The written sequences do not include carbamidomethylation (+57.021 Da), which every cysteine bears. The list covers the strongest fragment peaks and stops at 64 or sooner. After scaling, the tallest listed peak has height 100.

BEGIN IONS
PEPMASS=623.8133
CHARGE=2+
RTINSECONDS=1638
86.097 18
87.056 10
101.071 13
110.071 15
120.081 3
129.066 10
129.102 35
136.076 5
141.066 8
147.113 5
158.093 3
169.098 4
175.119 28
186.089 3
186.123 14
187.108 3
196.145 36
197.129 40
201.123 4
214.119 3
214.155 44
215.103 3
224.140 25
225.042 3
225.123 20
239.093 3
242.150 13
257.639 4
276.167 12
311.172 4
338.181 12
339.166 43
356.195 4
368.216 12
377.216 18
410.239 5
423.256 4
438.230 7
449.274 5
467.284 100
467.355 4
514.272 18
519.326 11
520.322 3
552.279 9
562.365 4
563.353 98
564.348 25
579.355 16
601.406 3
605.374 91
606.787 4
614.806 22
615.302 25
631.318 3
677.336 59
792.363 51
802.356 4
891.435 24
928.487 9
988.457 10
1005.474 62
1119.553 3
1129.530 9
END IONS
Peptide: QLNVDYHTTR - 99%
Molecular formula: C53H83N17O18
Calculated mass: 1245.6102 Da
Error: +1.5 ppm
Cleavages seen: 8 of 9
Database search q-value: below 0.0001
Source protein: Integral membrane protein 2 (DPMN_134260, A0A9D4FZT3)
Observed mass: 1245.612 Da
Fragment matches: 175.119 y1; 276.167 y2; 377.216 y3; 514.272 y4; 677.336 y5; 792.363 y6; 891.435 y7; 1005.474 y8; 242.150 b2; 356.195 b3; 158.093 y1-NH3; 988.457 y8-NH3; 224.140 b2-H2O; 225.123 b2-NH3; 338.181 b3-H2O; 438.230 b4-NH3; 552.279 b5-H2O; 101.071 a1; 214.155 a2; 614.806 prec-H2O++; 615.302 prec-NH3++; 186.123 internal-NV-CO; 187.108 internal-VD-CO; 214.119 internal-NV; 215.103 internal-VD; 86.097 L/I immonium; 87.056 N immonium; 110.071 H immonium; 136.076 Y immonium

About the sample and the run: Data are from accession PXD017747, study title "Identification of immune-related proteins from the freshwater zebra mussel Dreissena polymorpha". This sample is of Dreissena polymorpha origin. Protein digestion was performed with trypsin. Measured on Q Exactive HF.